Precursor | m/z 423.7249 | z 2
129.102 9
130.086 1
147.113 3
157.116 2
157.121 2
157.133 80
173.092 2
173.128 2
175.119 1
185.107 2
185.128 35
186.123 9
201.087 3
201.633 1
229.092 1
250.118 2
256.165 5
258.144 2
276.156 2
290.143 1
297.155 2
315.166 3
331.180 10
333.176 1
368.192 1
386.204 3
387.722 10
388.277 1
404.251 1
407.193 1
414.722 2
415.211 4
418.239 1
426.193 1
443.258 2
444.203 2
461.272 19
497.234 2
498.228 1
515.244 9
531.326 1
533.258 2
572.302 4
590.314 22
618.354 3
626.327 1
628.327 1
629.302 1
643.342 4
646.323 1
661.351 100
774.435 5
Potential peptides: {"NNSLKDR": "fairly confident, 90%"}
Share of listed intensity explained: 4% | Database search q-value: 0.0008 | Taxon: Akkermansia muciniphila | Precursor neutral mass: 845.435 Da | Residues the ladder does not order: none
Labelled peaks: 415.211 is parent-NH3^2; 618.354 is y(5); 414.722 is parent-H2O^2; 175.119 is y(1); 531.326 is y(4); 229.092 is b(2); 418.239 is y(3); 290.143 is y(2)
Looks chimeric with: ALAEGKEK (2+, m/z 423.24): 147.113 is y(1); 185.128 is b(2); 256.165 is b(3); 276.156 is y(2); 404.251 is y(3); 461.272 is y(4); 590.314 is y(5); 661.351 is y(6); 774.435 is y(7)

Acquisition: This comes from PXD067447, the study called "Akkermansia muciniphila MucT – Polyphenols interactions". Origin (species): Akkermansia muciniphila ATCC BAA-835. Sample conditions: strain: MucT (ATCC BAA-835); material: cells; medium: basal medium; treatment: vehicle control; time: 21 h. The proteins underwent trypsin digestion. MS2 spectra: HCD, acquired on Orbitrap Exploris 480.